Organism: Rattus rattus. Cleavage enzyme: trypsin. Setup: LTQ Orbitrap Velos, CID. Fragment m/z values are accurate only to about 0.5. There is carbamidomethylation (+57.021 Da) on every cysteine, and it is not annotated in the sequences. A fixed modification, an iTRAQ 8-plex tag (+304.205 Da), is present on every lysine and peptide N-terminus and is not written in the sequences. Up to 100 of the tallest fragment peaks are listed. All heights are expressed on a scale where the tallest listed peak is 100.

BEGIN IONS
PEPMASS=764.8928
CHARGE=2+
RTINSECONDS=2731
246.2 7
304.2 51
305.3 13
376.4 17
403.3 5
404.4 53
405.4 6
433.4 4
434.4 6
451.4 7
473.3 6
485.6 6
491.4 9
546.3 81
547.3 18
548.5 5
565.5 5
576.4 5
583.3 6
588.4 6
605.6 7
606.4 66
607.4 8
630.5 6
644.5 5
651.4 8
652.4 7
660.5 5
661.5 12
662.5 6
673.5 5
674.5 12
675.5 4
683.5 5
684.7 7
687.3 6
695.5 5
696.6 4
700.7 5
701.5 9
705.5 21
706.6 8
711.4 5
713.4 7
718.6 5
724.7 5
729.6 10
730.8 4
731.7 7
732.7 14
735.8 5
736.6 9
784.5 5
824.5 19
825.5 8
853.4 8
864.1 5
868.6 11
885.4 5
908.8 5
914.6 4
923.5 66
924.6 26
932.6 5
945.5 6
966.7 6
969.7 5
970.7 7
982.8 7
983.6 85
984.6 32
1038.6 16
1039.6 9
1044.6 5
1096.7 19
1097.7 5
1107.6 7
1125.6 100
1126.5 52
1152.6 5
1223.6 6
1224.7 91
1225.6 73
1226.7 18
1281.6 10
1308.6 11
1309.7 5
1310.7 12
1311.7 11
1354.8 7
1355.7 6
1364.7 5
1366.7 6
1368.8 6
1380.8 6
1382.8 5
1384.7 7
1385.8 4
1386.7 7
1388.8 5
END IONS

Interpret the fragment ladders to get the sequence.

The precursor's neutral mass is 1527.771 Da, given m/z 764.8928 and charge 2+.

y series, read from the C-terminus, beginning at water plus a proton (19.018):
y2 304.2: +285.2 = a gap (could be E + R, or V + W, in either order)
y3 433.4: +129.2 = E
y4 546.3: +112.9 = L/I
y5 661.5: +115.2 = D
y6 824.5: +163.0 = Y
y7 923.5: +99.0 = V
y8 1038.6: +115.1 = D
y9 1125.6: +87.0 = S
Remainder from the last y ion to MH+: 403.2 = V with the terminal +304.21

b series, read from the N-terminus, beginning at a proton (1.007):
b1 404.4: +403.4 = V with the terminal +304.21
b2 491.4: +87.0 = S
b3 606.4: +115.0 = D
b4 705.5: +99.1 = V
b5 868.6: +163.1 = Y
b6 983.6: +115.0 = D
b7 1096.7: +113.1 = L/I
b9 1354.8: +258.1 = perhaps E + E
Last b ion to whole peptide (MH+, less water): 156.0 = R

Given the precursor mass, the b ion at 1354.8 and the y ion at 304.2 break bonds that are 129.2 apart: E

It matches VSDVYDIEER, which is 1527.772 Da by calculation. Telling L from I takes more than these masses.

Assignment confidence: very high, 99%
Identified fragments: 304.2 [y2], 376.4 [a1], 404.4 [b1], 405.4 [b1 isotope], 433.4 [y3], 473.3 [b2-H2O], 491.4 [b2], 546.3 [y4], 547.3 [y4 isotope], 588.4 [b3-H2O], 606.4 [b3], 607.4 [b3 isotope], 644.5 [y5-NH3], 661.5 [y5], 662.5 [y5 isotope], 705.5 [b4], 706.6 [b4 isotope], 824.5 [y6], 825.5 [y6 isotope], 868.6 [b5], 923.5 [y7], 924.6 [y7 isotope], 983.6 [b6], 984.6 [b6 isotope], 1038.6 [y8], 1039.6 [y8 isotope], 1096.7 [b7], 1097.7 [b7 isotope], 1107.6 [y9-H2O], 1125.6 [y9], 1126.5 [y9 isotope], 1354.8 [b9], 1355.7 [b9 isotope]